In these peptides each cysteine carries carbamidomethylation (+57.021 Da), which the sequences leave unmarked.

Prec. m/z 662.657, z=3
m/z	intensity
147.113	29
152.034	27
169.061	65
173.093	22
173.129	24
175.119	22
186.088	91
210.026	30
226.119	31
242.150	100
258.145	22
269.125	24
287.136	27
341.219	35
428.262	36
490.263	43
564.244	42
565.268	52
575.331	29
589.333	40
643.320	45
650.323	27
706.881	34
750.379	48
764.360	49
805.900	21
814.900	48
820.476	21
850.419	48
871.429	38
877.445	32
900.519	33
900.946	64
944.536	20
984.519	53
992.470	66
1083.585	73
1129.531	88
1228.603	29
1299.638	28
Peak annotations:
mz,ion
147.11,y1
169.06,b2-NH3
173.09,internal TA
186.09,b2
258.15,y2-NH3
269.13,b3-H2O
287.14,b3
564.24,y4
565.27,y9^2+
650.32,y11^2+
750.38,y13^2+
764.36,y6
805.90,y14-H2O^2+
814.90,y14^2+
850.42,y15^2+
877.45,y7
900.95,y16^2+
992.47,y8
1129.53,y9
1228.60,y10
1299.64,y11
ID: GQTAESLAVHN[Deamidated]ITVCEQK, near certain
Modified residues: deamidation on N11
Formula: C82H136N24O31S
Calculated monoisotopic mass: 1984.9524 Da
Bonds covered: 12 of 17
Organism: Homo sapiens
Measured neutral mass: 1984.949 Da
Residues the ladder does not order: G1-Q2, S6-L7, T13-V14, C15-Q17

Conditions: The sample derives from Homo sapiens. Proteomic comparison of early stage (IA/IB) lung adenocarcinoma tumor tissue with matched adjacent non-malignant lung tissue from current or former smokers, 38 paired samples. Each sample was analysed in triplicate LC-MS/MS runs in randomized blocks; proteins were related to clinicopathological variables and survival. Sample details: material: lung tissue; clinical group: lung adenocarcinoma tumor; method: nanoLC-MS/MS, Q Exactive Plus, data-dependent, label-free. Proteins were subjected to digestion with trypsin. Fragmentation mode: HCD.